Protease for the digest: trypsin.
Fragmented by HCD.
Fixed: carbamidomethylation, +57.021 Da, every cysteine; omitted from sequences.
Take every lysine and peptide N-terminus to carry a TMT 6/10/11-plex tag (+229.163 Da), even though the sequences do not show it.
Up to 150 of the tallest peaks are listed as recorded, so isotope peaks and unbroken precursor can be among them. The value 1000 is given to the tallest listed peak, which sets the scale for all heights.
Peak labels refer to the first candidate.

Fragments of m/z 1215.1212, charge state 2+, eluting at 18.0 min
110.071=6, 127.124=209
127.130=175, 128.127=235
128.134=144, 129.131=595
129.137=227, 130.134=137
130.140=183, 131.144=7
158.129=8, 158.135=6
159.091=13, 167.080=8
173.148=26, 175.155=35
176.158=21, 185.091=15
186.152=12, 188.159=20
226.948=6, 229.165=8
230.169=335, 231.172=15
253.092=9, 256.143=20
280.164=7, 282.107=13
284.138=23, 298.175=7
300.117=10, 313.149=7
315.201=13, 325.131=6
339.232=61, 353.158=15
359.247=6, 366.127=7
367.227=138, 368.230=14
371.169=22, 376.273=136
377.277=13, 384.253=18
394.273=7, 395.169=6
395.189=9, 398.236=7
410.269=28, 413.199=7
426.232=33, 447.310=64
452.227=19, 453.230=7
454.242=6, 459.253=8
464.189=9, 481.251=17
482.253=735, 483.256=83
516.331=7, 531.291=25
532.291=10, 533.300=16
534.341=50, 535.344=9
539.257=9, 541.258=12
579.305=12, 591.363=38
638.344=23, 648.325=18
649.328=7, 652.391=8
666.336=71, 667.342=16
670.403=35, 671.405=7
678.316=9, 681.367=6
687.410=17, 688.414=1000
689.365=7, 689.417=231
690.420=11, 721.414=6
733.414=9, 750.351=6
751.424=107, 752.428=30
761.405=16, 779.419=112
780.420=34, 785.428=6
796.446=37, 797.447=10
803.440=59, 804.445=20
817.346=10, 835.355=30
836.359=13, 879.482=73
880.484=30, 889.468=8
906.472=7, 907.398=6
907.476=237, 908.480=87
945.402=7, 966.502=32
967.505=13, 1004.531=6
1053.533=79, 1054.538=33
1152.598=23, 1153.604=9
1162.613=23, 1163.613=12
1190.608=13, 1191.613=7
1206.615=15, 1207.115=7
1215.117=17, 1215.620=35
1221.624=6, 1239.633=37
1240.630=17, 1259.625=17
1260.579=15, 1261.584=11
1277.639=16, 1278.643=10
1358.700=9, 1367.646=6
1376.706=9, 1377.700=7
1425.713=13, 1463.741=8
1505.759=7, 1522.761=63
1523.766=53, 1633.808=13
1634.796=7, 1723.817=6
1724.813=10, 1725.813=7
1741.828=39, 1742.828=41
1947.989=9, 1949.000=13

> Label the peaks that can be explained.
y1 376.273
y2 447.310
y3 534.341
y4 591.363
y5 688.414
y6 803.440
y7 966.502
y8 1053.533
y9 1152.598
y10 1239.633
y11 1425.713
y12 1522.761
y16 1947.989
b1 367.227
b2 482.253
b3 579.305
b4 666.336
b5 779.419
b6 907.476
b7 1004.531
b8 1190.608
b9 1277.639
b10 1376.706
b11 1463.741
b13 1741.828
y1-NH3 359.247
y3-H2O 516.331
y5-H2O 670.403
y6-H2O 785.428
y10-H2O 1221.624
y13-NH3 1633.808
b4-H2O 648.325
b5-H2O 761.405
b6-H2O 889.468
b9-H2O 1259.625
b10-H2O 1358.700
b13-H2O 1723.817
b13-NH3 1724.813
a1 339.232
a4 638.344
a5 751.424
a6 879.482
a8 1162.613
prec-NH3(2+) 1206.615
prec(2+) 1215.117
int. PS-H2O 167.080
int. PS 185.091
int. PW-CO 256.143
int. PSL-H2O 280.164
int. DPS-H2O 282.107
int. PW 284.138
int. PSL 298.175
int. DPS 300.117
int. PGSA 313.149
int. PWS-H2O 353.158
int. SYD 366.127
int. PWS 371.169
int. DPSL 413.199
int. PSLQ 426.232
imm H 110.071
imm W 159.091
intact tag 230.169
tag reporter 127.124
tag reporter 127.130
tag reporter 128.127
tag reporter 128.134
tag reporter 129.131
tag reporter 129.137
tag reporter 130.134
tag reporter 130.140
tag reporter 131.144
intact tag M+1 231.172
b1 M+1 368.230
y1 M+1 377.277
b2 M+1 483.256
y3 M+1 535.344
b4-H2O M+1 649.328
b4 M+1 667.342
y5-H2O M+1 671.405
y5 M+1 689.417
y5 M+2 690.420
a5 M+1 752.428
b5 M+1 780.420
y6 M+1 804.445
a6 M+1 880.484
b6 M+1 908.480
y7 M+1 967.505
y8 M+1 1054.538
y9 M+1 1153.604
a8 M+1 1163.613
b8 M+1 1191.613
prec-NH3(2+) M+1 1207.115
prec(2+) M+1 1215.620
y10 M+1 1240.630
b9 M+1 1278.643
b10 M+1 1377.700
y12 M+1 1523.766
b13-NH3 M+1 1725.813
b13 M+1 1742.828
y16 M+1 1949.000

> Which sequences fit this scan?
- HDPSLQPWSVSYDPGSAK (99%)

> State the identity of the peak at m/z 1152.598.
m/z 1152.598 is labelled y9, which refers to the last 9 residues (VSYDPGSAK), charge 1+.

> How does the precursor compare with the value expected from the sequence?
The computed m/z is 1215.1287; the error is therefore -6.2 ppm.

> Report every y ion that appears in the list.
y1, y2, y3, y4, y5, y6, y7, y8, y9, y10, y11, y12 and y16.